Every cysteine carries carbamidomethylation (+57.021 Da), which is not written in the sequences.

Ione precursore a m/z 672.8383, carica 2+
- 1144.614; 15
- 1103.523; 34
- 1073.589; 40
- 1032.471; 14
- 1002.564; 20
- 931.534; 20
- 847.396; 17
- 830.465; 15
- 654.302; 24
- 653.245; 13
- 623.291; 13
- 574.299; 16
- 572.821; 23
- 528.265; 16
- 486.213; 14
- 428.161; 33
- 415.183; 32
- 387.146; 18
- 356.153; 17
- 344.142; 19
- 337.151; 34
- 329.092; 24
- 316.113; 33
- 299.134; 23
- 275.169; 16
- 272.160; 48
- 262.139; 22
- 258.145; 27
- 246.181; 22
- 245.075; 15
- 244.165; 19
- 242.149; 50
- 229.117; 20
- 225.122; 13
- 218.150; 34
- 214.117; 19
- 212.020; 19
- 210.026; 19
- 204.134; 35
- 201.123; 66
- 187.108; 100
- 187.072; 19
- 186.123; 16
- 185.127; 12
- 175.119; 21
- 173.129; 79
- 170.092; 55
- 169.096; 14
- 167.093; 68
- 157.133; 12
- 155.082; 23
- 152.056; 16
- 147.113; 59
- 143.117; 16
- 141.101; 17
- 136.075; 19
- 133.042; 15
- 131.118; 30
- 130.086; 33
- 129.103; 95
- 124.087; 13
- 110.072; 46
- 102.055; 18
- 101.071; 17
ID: IQAGQCGNQIGAK [0.50] / LQAGQCGNQIGAK [0.50]
Observed mass: 1343.662 Da
Peak identities under the best match: y1 = 147.113 | y2 = 218.150 | y3 = 275.169 | y8 = 847.396 | y10 = 1032.471 | y11 = 1103.523 | b2 = 242.149 | y1-H2O = 129.103 | y1-NH3 = 130.086 | y2-NH3 = 201.123 | y3-NH3 = 258.145 | b2-NH3 = 225.122 | imm(Q) = 101.071 | imm(C(cam)) = 133.042

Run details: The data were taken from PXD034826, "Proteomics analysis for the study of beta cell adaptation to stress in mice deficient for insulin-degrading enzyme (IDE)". The sample material stems from Mus musculus. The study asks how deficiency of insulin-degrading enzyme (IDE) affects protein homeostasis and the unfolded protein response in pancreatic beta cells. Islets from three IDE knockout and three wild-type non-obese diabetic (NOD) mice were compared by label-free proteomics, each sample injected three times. Experimental condition: strain: NOD; material: pancreatic islets. Cleaved with trypsin. Source instrument: timsTOF. Multiply charged fragments may be listed at their singly charged m/z, since the data were charge-deconvoluted.